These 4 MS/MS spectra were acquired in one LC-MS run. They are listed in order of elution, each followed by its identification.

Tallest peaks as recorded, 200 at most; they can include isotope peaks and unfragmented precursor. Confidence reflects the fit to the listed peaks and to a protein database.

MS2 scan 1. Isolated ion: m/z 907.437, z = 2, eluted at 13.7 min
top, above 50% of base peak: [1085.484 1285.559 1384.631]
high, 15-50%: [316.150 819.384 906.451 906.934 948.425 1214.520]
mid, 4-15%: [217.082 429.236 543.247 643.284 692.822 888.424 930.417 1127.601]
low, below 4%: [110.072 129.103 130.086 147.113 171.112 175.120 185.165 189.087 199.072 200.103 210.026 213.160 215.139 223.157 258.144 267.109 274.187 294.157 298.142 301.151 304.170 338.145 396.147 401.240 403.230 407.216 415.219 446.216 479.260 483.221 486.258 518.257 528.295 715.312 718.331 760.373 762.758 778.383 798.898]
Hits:
1) SEVIVAEHETAEDEVR at M+1 (prob. 99%)
Fragment assignments:
110.072  imm. H
171.112  int(VA)
175.120  y1
185.165  int(VI-CO)
189.087  a2
199.072  b2-H2O
213.160  int(VI)
217.082  b2
267.109  int(EH)
274.187  y2
298.142  b3-H2O
316.150  b3
338.145  int(AEH)
401.240  a4
403.230  y3
429.236  b4
518.257  y4
543.247  y9 2+
643.284  y11 2+
692.822  y12 2+
718.331  y6
798.898  y14 2+
819.384  y7
906.934  p 2+
930.417  y8-H2O
948.425  y8
1085.484  y9
1214.520  y10
1285.559  y11
1384.631  y12

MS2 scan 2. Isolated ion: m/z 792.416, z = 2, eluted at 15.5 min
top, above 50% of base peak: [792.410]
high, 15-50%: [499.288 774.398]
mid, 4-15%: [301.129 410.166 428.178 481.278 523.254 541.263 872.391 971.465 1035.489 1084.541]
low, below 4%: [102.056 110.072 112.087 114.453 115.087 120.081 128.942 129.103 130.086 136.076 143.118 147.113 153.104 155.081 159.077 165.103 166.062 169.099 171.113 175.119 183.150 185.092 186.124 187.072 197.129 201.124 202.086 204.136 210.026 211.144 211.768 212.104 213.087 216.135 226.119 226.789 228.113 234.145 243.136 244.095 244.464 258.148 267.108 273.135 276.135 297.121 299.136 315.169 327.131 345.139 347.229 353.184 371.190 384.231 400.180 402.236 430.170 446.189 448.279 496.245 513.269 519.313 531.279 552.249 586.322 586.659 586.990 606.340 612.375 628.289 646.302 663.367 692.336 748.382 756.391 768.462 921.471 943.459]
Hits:
1) YHEGQSLGVIPPGTK at M+1 (prob. 99%)
Fragment assignments:
102.056  imm. E
110.072  imm. H
129.103  y1-H2O
130.086  y1-NH3
136.076  imm. Y
143.118  int(LG-CO)
147.113  y1
155.081  int(PG)
159.077  int(GT)
171.113  int(LG)
183.150  int(IP-CO)
187.072  int(EG)
201.124  int(SL)
211.144  int(IP)
267.108  int(HE)
273.135  a2
301.129  b2
353.184  int(PPGT)
384.231  y4-H2O
402.236  y4
430.170  b3
481.278  y5-H2O
499.288  y5
612.375  y6
768.462  y8
872.391  b8
943.459  a9
971.465  b9
1084.541  b10

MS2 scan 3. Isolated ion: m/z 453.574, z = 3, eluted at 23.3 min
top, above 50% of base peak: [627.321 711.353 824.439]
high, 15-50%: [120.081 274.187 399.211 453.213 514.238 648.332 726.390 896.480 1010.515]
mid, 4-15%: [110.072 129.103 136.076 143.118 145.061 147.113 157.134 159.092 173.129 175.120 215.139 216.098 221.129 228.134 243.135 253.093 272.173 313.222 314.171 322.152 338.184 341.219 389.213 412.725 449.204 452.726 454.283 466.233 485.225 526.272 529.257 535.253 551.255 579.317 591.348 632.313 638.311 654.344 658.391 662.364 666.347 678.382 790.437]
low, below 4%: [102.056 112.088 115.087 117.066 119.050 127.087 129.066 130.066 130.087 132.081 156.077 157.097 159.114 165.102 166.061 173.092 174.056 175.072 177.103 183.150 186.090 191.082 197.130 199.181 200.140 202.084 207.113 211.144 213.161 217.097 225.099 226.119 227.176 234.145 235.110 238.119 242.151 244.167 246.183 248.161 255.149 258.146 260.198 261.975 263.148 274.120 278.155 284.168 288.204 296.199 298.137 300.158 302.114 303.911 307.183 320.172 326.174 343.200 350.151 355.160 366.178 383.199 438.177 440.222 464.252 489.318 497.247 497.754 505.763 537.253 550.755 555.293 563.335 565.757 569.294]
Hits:
1) IAYWLGQHDVR at M+1 (prob. 99%)
Fragment assignments:
110.072  imm. H
112.088  imm. R-NH3
136.076  imm. Y
157.134  a2
159.092  imm. W
175.120  y1
274.187  y2
389.213  y3
412.725  y7 2+
438.177  int(GQHD)
497.247  y8-NH3 2+
505.763  y8 2+
526.272  y4
711.353  y6
824.439  y7
1010.515  y8

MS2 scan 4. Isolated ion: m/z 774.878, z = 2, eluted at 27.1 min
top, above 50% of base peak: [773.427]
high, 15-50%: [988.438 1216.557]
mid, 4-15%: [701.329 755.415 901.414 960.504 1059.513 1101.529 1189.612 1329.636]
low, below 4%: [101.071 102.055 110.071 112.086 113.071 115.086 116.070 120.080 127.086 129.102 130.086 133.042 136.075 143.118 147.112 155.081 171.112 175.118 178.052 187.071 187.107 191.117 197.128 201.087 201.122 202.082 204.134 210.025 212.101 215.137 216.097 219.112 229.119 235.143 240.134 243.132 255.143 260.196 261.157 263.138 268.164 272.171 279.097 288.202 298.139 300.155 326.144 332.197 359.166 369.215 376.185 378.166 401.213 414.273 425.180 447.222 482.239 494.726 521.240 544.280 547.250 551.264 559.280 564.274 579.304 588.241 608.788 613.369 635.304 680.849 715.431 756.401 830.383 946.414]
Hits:
1) AFLDISAEHYPER at M+1 (prob. 98%)
Fragment assignments:
102.055  imm. E
110.071  imm. H
112.086  imm. R-NH3
120.080  imm. F
136.075  imm. Y
175.118  y1
191.117  a2
201.087  int(AE)
201.122  int(IS)
219.112  b2
229.119  int(LD)
261.157  int(FL)
332.197  b3
376.185  int(FLD)
401.213  y3
425.180  int(SAEH)
447.222  b4
494.726  y8 2+
547.250  y4-NH3
551.264  y9 2+
564.274  y4
608.788  y10 2+
701.329  y5
830.383  y6
901.414  y7
988.438  y8
1101.529  y9
1216.557  y10
1329.636  y11

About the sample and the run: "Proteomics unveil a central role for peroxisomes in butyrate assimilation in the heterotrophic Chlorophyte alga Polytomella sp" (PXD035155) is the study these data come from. The sample material stems from Polytomella sp. SAG 198.80. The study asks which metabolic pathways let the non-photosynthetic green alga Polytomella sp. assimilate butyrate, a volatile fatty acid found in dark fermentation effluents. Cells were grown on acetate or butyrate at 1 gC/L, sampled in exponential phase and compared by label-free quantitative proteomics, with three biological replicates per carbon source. Protease for the digest: trypsin. The instrument used was Q Exactive HF.